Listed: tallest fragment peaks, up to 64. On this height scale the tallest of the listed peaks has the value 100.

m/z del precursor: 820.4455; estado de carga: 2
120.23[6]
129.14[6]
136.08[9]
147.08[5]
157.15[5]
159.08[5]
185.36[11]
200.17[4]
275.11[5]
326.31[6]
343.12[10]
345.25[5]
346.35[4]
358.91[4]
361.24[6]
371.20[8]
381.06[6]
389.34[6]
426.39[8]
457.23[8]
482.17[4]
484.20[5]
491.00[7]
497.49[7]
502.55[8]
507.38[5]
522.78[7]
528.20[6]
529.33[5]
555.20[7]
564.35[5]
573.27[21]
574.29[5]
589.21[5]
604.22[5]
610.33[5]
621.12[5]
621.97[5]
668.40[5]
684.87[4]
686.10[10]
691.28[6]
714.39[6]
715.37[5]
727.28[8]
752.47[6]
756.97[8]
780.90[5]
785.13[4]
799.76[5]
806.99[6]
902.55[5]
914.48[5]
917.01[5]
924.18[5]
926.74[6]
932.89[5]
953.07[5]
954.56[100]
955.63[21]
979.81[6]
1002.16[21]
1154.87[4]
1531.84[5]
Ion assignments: 361.24: y(3), 954.56: y(9), 185.36: b(2), 371.20: b(4), 502.55: b(5), 573.27: b(6), 686.10: b(7), 484.20: b(5)-H2O, 555.20: b(6)-H2O, 343.12: a(4) or y(3)-H2O, 574.29: b(6) 13C
First choice: LAEGMALPATPQVSVR (prob. 0.90)
Mods: none | Formula: C71H122N20O22S | Calculated monoisotopic mass: 1638.8763 Da | Error: +0.1 ppm | Matched intensity: 37% | Cleavages seen: 6 of 15 | Precursor neutral mass: 1638.876 Da

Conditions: Material from Methylorubrum extorquens PA1 was analysed. Sample details: strain: PA1; material: bacterial cells. Proteolysis: trypsin. Peptides were fragmented with HCD and the spectra were recorded on Orbitrap Fusion. Fragment m/z values are accurate only to about 0.5.